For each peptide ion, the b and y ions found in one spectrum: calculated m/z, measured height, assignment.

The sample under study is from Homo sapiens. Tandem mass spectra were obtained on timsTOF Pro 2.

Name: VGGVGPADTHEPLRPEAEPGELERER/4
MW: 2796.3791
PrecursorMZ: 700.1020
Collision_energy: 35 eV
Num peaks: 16
351.698 22 y5²⁺
370.208 13 b5
460.263 11 y3
493.257 100 y8²⁺
510.741 28 b11²⁺
589.305 6 y4
593.297 21 y10²⁺
653.325 13 b8
693.860 34 b14²⁺
702.389 17 y5
706.344 48 y12²⁺
754.373 42 b9
889.463 22 y15²⁺
1022.514 39 y17²⁺
1073.038 7 y18²⁺
1411.681 12 y12

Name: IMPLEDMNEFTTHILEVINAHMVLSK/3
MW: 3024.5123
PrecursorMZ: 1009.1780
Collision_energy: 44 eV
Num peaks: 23
342.185 32 b3
446.297 93 y4
455.269 15 b4
556.318 16 y10²⁺
577.338 36 y5
620.840 16 y11²⁺
677.382 60 y12²⁺
785.434 43 y7
836.889 31 b14²⁺
899.477 13 y8
977.035 13 y17²⁺
1012.561 59 y9
1041.556 49 y18²⁺
1098.578 56 y19²⁺
1111.629 15 y10
1164.098 63 y20²⁺
1221.611 100 y21²⁺
1240.672 13 y11
1286.133 36 y22²⁺
1342.675 57 y23²⁺
1353.756 39 y12
1391.201 79 y24²⁺
1456.721 35 y25²⁺

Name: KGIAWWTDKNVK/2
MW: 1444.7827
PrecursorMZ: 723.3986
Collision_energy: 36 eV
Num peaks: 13
299.208 52 b3
360.224 61 y3
370.245 28 b4
488.319 74 y4
556.324 63 b5
704.394 74 y6
742.404 100 b6
843.451 76 b7
890.473 46 y7
1076.552 63 y8
1147.589 50 y9
1200.616 52 b10
1317.695 48 y11

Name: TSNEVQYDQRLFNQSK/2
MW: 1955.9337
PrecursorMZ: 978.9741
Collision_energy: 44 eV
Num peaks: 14
362.203 100 y3
432.173 73 b4
476.246 36 y4
531.241 44 b5
623.315 35 y5
659.299 62 b6
736.399 35 y6
892.500 59 y7
937.390 86 b8
1020.559 19 y8
1135.585 16 y9
1298.649 40 y10
1595.745 19 b13
1654.818 16 y13

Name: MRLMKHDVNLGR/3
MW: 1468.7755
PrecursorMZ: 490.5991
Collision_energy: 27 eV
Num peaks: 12
288.149 14 b2
405.714 77 y7²⁺
456.731 67 b7²⁺
459.267 100 y4
506.265 65 b8²⁺
532.273 13 b4
558.336 59 y5
563.286 37 b9²⁺
660.368 28 b5
673.363 77 y6
810.422 51 y7
938.517 26 y8

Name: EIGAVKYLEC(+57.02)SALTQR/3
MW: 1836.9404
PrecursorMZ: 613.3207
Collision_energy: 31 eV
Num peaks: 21
303.178 22 y2
371.193 32 b4
404.225 51 y3
418.208 7 y7²⁺
470.261 8 b5
502.277 8 b9²⁺
517.309 29 y4
582.292 33 b10²⁺
588.346 100 y5
625.808 35 b11²⁺
675.378 80 y6
684.851 24 y11²⁺
734.385 19 y12²⁺
761.419 8 b7
798.414 32 y14²⁺
835.409 8 y7
964.452 8 y8
1003.546 16 b9
1077.536 29 y9
1240.599 8 y10
1368.694 33 y11